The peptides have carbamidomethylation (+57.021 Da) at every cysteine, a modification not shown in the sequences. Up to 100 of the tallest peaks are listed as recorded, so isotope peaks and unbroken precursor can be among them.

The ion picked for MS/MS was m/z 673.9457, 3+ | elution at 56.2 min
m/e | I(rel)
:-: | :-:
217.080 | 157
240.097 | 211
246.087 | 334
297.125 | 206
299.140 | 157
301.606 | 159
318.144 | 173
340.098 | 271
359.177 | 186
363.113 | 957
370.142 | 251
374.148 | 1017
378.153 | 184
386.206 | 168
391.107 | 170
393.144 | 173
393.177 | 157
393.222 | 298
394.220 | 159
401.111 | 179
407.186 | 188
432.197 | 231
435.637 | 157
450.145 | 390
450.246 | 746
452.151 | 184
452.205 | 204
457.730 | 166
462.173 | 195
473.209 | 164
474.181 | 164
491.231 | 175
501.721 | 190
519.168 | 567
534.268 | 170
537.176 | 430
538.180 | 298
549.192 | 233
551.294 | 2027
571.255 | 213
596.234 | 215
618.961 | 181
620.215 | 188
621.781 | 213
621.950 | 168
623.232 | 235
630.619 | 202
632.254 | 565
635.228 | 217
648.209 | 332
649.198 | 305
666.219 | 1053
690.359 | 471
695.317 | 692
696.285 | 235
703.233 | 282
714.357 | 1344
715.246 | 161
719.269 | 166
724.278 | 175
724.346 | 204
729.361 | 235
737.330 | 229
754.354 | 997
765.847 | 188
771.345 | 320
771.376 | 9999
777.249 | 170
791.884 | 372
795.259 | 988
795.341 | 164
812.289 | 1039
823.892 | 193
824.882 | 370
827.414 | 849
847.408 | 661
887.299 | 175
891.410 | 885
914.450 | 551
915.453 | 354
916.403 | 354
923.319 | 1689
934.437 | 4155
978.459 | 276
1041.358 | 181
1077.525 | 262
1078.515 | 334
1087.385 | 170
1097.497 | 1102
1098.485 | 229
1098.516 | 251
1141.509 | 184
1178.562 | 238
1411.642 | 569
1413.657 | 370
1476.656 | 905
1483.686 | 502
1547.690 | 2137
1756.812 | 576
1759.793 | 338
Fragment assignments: 217.08 int(SE); 363.11 b3; 393.18 int(YTGA); 393.22 y3; 450.15 b4; 450.25 y4; 474.18 int(SEEQ); 519.17 b5-H2O; 534.27 y5-NH3; 537.18 b5; 538.18 b5 isotope; 551.29 y5; 648.21 b6-H2O; 666.22 b6; 714.36 y6; 754.35 y7-NH3; 771.38 y7; 777.25 b7-H2O; 795.26 b7; 923.32 b8; 934.44 y8; 1097.50 y9
Leading candidate: CMASSEEQYYGYTGAFR, 99%
Theoretical neutral mass: 2018.8139 Da | Mass error: +0.7 ppm | Share of listed intensity explained: 52% | Backbone bonds with an ion: 12 of 16 | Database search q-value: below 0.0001 | Neutral mass: 2018.815 Da | Stretches of unproven order: C1-A3, A15-R17
Probably mixed in: NMQVASFTYSHM[Oxidation]MSLTR [z=3] - 246.09 b2; 374.15 b3; 891.41 y7; 1141.51 y9; 1476.66 y12; 1547.69 y13

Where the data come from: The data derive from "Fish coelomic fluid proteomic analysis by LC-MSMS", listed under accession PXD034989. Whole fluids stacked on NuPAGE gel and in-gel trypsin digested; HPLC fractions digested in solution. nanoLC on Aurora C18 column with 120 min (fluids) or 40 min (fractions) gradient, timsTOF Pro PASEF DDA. Enzyme: trypsin. Instrument | timsTOF Pro.